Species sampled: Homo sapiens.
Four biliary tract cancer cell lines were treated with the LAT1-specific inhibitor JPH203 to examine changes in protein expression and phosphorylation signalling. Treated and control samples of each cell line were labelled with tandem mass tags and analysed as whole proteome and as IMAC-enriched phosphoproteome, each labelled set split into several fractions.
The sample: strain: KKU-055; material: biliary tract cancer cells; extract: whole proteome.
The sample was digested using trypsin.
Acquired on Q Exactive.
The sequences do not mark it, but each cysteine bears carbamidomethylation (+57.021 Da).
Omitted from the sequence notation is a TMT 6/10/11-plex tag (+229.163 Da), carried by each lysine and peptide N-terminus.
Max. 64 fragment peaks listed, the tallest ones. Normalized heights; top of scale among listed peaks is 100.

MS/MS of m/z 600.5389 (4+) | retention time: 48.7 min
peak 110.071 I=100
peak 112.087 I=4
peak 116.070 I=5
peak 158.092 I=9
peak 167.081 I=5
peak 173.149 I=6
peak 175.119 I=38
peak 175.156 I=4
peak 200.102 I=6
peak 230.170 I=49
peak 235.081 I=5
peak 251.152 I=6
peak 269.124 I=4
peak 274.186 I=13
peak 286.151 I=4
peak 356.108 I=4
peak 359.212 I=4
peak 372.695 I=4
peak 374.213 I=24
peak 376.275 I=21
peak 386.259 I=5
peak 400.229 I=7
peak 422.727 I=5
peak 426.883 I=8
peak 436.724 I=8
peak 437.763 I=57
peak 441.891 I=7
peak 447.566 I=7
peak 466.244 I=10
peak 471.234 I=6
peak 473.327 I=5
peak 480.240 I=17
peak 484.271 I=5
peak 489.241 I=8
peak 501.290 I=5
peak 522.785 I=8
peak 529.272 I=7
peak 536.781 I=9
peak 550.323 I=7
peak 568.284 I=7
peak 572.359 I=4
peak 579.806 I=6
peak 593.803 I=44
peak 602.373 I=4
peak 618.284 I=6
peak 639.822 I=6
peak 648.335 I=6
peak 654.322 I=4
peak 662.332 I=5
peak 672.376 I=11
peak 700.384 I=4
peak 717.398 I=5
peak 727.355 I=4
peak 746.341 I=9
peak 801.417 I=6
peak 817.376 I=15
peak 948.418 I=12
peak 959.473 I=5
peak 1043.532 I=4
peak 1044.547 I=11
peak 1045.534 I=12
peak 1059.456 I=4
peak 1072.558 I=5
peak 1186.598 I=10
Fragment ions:
mz,ion
175.119,y1 +R
374.213,y3 +AQ
489.241,y4 +D
618.284,y5 +E
746.341,y6 +Q
817.376,y7 +A
948.418,y8 +M
251.152,b2++ +RD
372.695,b4++ +EN
436.724,b5++ +Q
959.473,b6 +S
480.240,b6++
1072.558,b7 +I
536.781,b7++
1186.598,b8 +N
593.803,b8++
662.332,b9++ +H
441.891,b9+++
158.092,y1-NH3
286.151,y2-NH3
471.234,y4-H2O
1059.456,y9-NH3
484.271,b2-NH3
727.355,b4-NH3
200.102,AQ internal
110.071,H immonium
112.087,R-NH3 immonium
230.170,cleaved tag
Possible peptides:
* RDENQSINHQMAQEDAQR (prob. 0.99)
Molecular formula: C92[13C]4H156N33[15N]O36S
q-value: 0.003
Protein: Annexin A7 (ANXA7, P20073)
Residues: 331-348
Organism: Homo sapiens
Observed mass: 2398.126 Da
Order not fixed by the main ion series: R1-D2, E3-N4, A16-Q17